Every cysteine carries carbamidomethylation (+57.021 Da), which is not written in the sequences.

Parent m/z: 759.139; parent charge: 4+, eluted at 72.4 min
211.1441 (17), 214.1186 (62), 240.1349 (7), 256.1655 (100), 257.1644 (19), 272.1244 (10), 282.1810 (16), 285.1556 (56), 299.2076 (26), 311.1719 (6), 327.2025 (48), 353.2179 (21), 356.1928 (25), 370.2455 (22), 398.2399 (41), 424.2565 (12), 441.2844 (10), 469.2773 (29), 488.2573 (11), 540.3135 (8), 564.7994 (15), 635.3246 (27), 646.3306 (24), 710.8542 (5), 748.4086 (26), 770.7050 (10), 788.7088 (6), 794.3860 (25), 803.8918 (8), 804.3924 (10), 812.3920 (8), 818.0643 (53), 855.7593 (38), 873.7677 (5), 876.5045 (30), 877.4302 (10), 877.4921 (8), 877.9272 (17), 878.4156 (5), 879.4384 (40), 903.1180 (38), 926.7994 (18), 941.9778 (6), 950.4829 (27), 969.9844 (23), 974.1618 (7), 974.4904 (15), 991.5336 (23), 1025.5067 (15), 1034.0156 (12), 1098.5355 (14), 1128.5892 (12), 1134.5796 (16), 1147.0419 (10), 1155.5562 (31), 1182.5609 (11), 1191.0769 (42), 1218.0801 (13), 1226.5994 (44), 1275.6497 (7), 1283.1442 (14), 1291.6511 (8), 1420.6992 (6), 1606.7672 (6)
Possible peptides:
* LAAAAALAANEQGKFWEYHDKLFANQR 0.99
Chemical formula: C138H205N39O39; Explained intensity: 85%; Source protein: DSBA-like thioredoxin domain protein (MXAN_3206, Q1D7G6); Protein positions: 438-464; Protein's organism: Myxococcus xanthus; Precursor neutral mass: 3032.527 Da
What each peak is: internal AAA (214.1186) | b3 (256.1655) | internal AAAA (285.1556) | a4 (299.2076) | b4 (327.2025) | a5 (370.2455) | b5 (398.2399) | a6 (441.2844) | b6 (469.2773) | y4 (488.2573) | y9++ (564.7994) | y5 (635.3246) | y10++ (646.3306) | y11++ (710.8542) | y6 (748.4086) | y18+++ (770.7050) | y19+++ (794.3860) | y12++ (803.8918) | y12++ 13C (804.3924) | y20+++ (818.0643) | y21+++ (855.7593) | y7 (876.5045) | y13++ (877.4302) | y13++ 13C (877.9272) | y22+++ (879.4384) | y23+++ (903.1180) | y24+++ (926.7994) | y25+++ (950.4829) | y15++ (969.9844) | y26+++ (974.1618) | y26+++ 13C (974.4904) | y8 (991.5336) | y16-NH3++ (1025.5067) | y16++ (1034.0156) | y17++ (1098.5355) | y9 (1128.5892) | y18-NH3++ (1147.0419) | y18++ (1155.5562) | y19-NH3++ (1182.5609) | y19++ (1191.0769) | y20-NH3++ (1218.0801) | y20++ (1226.5994) | y21++ (1283.1442) | y10 (1291.6511) | y11 (1420.6992) | y12 (1606.7672)

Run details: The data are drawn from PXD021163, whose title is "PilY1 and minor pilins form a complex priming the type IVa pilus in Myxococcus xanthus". Taxon: Myxococcus xanthus DK 1622. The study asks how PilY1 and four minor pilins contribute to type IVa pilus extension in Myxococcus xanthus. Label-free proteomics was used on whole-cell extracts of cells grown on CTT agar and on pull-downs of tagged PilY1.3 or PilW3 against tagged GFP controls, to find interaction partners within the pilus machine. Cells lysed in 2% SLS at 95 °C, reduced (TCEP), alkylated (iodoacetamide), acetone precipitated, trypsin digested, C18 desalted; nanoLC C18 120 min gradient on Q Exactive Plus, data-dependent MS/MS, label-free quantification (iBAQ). Sample details: strain: DK1622 derivative. Digestion of the proteins employed trypsin.